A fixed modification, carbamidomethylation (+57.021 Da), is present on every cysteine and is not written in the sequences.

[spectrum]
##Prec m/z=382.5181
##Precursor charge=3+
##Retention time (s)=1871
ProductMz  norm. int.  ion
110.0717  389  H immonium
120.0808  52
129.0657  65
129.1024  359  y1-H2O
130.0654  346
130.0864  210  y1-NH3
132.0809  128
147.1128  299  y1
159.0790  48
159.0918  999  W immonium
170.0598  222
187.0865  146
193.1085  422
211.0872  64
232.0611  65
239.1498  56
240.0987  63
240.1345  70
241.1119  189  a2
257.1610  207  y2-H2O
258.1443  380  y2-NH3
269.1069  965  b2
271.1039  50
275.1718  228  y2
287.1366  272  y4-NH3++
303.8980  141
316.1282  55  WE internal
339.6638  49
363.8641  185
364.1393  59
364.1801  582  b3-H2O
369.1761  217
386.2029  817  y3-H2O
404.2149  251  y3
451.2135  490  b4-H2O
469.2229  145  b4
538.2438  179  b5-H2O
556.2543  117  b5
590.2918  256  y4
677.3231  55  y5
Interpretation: HMISSWEQK
Conf.: 99%
Formula: C50H76N14O15S; Calculated monoisotopic mass: 1144.5335 Da; Intensity explained: 75%; Cleavages seen: 6 of 8; From protein: Tubulin polyglutamylase complex subunit 2 (TPGS2, Q68CL5); Stretches of unproven order: H1-M2, I3-S4

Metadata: Origin (species): Homo sapiens. Protein cleavage by trypsin. The data were collected using HCD fragmentation.